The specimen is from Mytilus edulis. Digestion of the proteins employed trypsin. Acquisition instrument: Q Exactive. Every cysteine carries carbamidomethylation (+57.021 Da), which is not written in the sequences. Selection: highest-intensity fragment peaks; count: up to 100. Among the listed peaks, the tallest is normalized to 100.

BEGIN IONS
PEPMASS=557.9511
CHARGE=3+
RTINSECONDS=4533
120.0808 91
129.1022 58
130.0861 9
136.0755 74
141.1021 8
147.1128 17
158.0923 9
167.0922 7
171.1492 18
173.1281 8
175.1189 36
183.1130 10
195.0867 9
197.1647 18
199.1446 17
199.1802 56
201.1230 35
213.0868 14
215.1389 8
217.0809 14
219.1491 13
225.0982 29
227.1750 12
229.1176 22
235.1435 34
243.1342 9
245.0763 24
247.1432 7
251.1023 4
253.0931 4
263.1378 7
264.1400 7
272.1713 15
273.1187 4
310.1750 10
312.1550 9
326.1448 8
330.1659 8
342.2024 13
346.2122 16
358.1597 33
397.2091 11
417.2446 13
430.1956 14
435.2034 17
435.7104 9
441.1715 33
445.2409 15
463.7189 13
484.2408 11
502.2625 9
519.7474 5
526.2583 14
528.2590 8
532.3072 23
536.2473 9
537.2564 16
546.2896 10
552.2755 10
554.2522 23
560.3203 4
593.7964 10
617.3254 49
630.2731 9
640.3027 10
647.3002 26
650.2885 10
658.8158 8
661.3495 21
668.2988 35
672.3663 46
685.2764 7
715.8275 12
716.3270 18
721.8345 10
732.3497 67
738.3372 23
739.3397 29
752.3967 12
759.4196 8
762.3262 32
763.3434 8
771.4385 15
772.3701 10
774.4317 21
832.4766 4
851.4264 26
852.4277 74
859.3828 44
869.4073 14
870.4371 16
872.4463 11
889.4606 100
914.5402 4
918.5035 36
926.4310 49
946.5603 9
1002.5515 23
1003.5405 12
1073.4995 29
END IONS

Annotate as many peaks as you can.
120.08 F immonium; 158.09 y1-NH3; 175.12 y1; 358.16 y6-NH3++; 417.24 y3; 435.20 y7++; 463.72 y8++; 519.75 b9-NH3++; 528.26 b9++; 537.26 y9++; 546.29 y4; 552.28 p-NH3+++; 593.80 y10++; 617.33 y5; 715.83 y12++; 716.33 y12++ iso1; 732.35 y6; 772.37 y13++; 869.41 y7; 926.43 y8; 1073.50 y9

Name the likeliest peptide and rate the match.
KIDELFGHN(deam)AELER - 0.99

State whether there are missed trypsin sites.
1 left uncut: after K1.